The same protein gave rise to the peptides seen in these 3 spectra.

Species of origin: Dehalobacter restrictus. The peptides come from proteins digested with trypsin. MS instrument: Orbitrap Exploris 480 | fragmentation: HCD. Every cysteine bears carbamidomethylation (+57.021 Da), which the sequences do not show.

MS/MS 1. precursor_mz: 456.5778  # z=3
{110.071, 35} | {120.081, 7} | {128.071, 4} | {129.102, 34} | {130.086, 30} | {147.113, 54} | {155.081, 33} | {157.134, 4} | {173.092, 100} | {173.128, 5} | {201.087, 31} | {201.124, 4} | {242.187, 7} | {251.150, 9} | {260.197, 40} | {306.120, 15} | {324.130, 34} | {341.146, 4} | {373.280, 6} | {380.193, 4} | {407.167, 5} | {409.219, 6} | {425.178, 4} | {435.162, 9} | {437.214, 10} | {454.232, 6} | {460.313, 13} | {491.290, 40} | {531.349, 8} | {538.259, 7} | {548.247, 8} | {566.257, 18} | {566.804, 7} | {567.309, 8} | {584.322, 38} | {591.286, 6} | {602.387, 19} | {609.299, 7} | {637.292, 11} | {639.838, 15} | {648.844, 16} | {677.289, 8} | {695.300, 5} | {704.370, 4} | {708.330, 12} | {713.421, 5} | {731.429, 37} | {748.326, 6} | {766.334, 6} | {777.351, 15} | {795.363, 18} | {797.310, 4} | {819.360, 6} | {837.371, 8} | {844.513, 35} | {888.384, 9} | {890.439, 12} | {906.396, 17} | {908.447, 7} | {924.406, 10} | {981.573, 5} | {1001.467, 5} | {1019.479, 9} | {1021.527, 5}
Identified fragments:
  147.113 y1
  260.197 y2
  373.280 y3
  460.313 y4
  531.349 y5
  602.387 y6
  731.429 y7
  844.513 y8
  981.573 y9
  491.290 y9^2+
  584.322 y11^2+
  648.844 y12^2+
  201.087 b2
  637.292 b6
  766.334 b7
  837.371 b8
  129.102 y1-H2O
  130.086 y1-NH3
  242.187 y2-H2O
  713.421 y7-H2O
  639.838 y12-H2O^2+
  748.326 b7-H2O
  819.360 b8-H2O
  173.092 a2
  609.299 a6
  173.128 internal-SI-CO
  201.124 internal-SI
  251.150 internal-HL
  306.120 internal-GEH-H2O
  324.130 internal-GEH
  380.193 internal-EHL
  437.214 internal-GEHL
  110.071 Imm-H
Peptide call: AEGEHLEAASILK (99%)

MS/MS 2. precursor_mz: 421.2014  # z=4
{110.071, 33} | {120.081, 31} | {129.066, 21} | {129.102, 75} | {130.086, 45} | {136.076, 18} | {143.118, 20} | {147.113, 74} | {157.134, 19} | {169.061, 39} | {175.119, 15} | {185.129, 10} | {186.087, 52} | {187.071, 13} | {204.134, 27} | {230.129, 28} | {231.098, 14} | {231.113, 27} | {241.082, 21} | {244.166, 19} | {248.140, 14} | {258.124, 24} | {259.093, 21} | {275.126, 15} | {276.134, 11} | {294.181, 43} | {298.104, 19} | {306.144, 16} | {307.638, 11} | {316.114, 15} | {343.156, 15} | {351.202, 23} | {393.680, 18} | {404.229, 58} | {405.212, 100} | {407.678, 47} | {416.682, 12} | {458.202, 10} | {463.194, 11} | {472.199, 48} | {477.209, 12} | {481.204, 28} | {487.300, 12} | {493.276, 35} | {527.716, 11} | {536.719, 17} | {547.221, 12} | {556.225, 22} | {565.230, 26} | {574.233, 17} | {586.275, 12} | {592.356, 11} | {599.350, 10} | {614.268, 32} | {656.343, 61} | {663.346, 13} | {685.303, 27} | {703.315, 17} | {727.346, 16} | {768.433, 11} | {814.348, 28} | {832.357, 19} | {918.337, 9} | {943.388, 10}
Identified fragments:
  147.113 y1
  294.181 y2
  259.093 b2
  703.315 b6
  832.357 b7
  416.682 b7^2+
  481.204 b8^2+
  574.233 b10^2+
  129.102 y1-H2O
  130.086 y1-NH3
  404.229 y3-H2O
  405.212 y3-NH3
  241.082 b2-H2O
  477.209 b4-H2O
  614.268 b5-H2O
  307.638 b5-H2O^2+
  685.303 b6-H2O
  343.156 b6-H2O^2+
  814.348 b7-H2O
  407.678 b7-H2O^2+
  943.388 b8-H2O
  472.199 b8-H2O^2+
  536.719 b9-H2O^2+
  565.230 b10-H2O^2+
  231.098 a2
  169.061 internal-EG-H2O
  187.071 internal-EG
  248.140 internal-QF-CO
  275.126 internal-HH
  276.134 internal-QF
  298.104 internal-EEG-H2O
  316.114 internal-EEG
  110.071 Imm-H
  120.081 Imm-F
Peptide call: EEVHHAEEEGIQFK (99%)

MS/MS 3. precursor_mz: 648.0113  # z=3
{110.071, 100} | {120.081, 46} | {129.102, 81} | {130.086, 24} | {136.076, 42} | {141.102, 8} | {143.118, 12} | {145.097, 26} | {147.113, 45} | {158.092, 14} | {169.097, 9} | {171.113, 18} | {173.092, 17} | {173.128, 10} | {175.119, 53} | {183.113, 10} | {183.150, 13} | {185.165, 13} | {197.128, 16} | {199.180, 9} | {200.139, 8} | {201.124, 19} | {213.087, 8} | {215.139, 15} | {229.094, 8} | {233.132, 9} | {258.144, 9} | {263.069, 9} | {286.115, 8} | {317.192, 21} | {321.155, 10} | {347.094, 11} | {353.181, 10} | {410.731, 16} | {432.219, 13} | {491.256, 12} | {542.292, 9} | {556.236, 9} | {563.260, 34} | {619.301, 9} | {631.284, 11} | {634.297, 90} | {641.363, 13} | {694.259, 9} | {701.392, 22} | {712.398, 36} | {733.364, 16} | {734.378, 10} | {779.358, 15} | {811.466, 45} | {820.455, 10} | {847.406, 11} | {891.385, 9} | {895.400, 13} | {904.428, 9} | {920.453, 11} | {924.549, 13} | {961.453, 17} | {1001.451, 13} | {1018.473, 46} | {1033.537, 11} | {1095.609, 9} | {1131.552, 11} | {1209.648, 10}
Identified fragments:
  175.119 y1
  317.192 y3
  432.219 y4
  563.260 y5
  634.297 y6
  733.364 y7
  847.406 y8
  904.428 y9
  961.453 y10
  1018.473 y11
  1131.552 y12
  542.292 b5
  641.363 b6
  712.398 b7
  811.466 b8
  924.549 b9
  1095.609 b12
  1209.648 b13
  158.092 y1-NH3
  1001.451 y11-NH3
  229.094 internal-GGN
  286.115 internal-GGGN
Peptide call: KVGEQVAVLGGGNVAMDAAR (99%)

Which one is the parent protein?
NADPH-dependent glutamate synthase (gltA, A0A857DIQ5).

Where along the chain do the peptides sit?
AEGEHLEAASILK (67-79), KVGEQVAVLGGGNVAMDAAR (277-296), EEVHHAEEEGIQFK (322-335).

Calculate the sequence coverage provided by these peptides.
Coverage by residue: 47 of 462 (10%).